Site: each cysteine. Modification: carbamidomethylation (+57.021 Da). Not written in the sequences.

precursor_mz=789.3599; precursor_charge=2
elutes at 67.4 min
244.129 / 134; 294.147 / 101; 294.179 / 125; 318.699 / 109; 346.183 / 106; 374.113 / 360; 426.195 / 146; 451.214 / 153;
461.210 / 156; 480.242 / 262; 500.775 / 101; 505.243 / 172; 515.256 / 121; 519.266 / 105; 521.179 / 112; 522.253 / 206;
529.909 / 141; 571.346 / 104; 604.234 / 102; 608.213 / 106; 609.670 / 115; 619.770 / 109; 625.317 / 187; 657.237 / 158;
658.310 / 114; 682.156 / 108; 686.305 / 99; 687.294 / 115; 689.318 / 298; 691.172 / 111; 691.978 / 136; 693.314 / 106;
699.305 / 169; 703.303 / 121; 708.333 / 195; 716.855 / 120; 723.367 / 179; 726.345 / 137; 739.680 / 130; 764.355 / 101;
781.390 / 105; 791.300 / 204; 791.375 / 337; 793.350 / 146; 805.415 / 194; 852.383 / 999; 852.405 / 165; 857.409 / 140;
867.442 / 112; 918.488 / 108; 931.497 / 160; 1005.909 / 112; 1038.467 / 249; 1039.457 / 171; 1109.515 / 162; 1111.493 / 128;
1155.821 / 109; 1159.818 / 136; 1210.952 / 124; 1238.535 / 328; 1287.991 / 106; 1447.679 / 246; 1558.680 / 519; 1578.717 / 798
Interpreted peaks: y_7 = 852.383 | y_10 = 1238.535 | y_6 = 689.318 | y_8 = 1038.467 | b_5-H2O = 522.253 | b_6-H2O = 708.333 | y_9 = 1109.515 | y_4 = 461.210 | b_4-H2O = 451.214 | b_6 = 726.345 | y_10++ = 619.770 | y_3 = 346.183
Leading candidate: EPIEAWYDLDGNR
Chance of being right: 0.99
Could also be: none close
PTMs: none | Chemical formula: C70H100N18O24 | Calculated mass: 1576.7158 Da | Error: -6.7 ppm | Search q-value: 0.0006 | Order not fixed by the main ion series: E1-I3, D8-L9, G11-R13

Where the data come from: Digestion: trypsin. Mass spectrometer used: timsTOF Pro.